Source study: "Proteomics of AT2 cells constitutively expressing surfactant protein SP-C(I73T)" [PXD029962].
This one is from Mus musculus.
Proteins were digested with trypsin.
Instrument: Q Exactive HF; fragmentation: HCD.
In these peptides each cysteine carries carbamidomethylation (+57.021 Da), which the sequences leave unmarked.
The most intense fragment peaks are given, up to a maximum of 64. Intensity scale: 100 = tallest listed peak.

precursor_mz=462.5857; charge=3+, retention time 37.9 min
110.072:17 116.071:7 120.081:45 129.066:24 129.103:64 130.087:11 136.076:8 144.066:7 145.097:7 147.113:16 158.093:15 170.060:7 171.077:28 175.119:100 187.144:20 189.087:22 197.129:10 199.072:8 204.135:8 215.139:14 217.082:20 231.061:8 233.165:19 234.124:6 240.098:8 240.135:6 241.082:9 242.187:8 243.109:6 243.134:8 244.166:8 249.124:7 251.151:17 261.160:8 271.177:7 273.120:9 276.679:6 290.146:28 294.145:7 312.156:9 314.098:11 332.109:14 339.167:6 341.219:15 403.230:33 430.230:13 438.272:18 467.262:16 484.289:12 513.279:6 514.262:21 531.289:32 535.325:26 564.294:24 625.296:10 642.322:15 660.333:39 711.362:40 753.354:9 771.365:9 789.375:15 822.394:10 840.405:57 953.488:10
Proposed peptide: LKQNLEEQLDR 99%
Mods: none
Chemical formula: C58H100N18O21
Share of listed intensity explained: 33%
Bond coverage: 8 of 10
Protein match: Protein LZIC (Lzic, Q8K3C3)
Protein's organism: Mus musculus
Measured neutral mass: 1384.735 Da
Order not fixed by the main ion series: L1-K2, Q3-N4
Peak annotations:
110.072 17 ?
116.071 7 ?
120.081 45 ?
129.066 24 ?
129.103 64 ?
130.087 11 ?
136.076 8 ?
144.066 7 ?
145.097 7 ?
147.113 16 ?
158.093 15 y1-NH3+
170.060 7 ?
171.077 28 ?
175.119 100 y1+
187.144 20 ?
189.087 22 ?
197.129 10 ?
199.072 8 ?
204.135 8 ?
215.139 14 ?
217.082 20 ?
231.061 8 ?
233.165 19 ?
234.124 6 ?
240.098 8 ?
240.135 6 ?
241.082 9 ?
242.187 8 b2+
243.109 6 ?
243.134 8 ?
244.166 8 ?
249.124 7 ?
251.151 17 ?
261.160 8 ?
271.177 7 ?
273.120 9 y2-NH3+
276.679 6 ?
290.146 28 y2+
294.145 7 ?
312.156 9 ?
314.098 11 ?
332.109 14 ?
339.167 6 ?
341.219 15 ?
403.230 33 y3+
430.230 13 ?
438.272 18 ?
467.262 16 b4-NH3+
484.289 12 b4+
513.279 6 y4-H2O+
514.262 21 y4-NH3+
531.289 32 y4+
535.325 26 ?
564.294 24 ?
625.296 10 ?
642.322 15 y5-H2O+
660.333 39 y5+
711.362 40 ?
753.354 9 ?
771.365 9 y6-H2O+
789.375 15 y6+
822.394 10 ?
840.405 57 ?
953.488 10 ?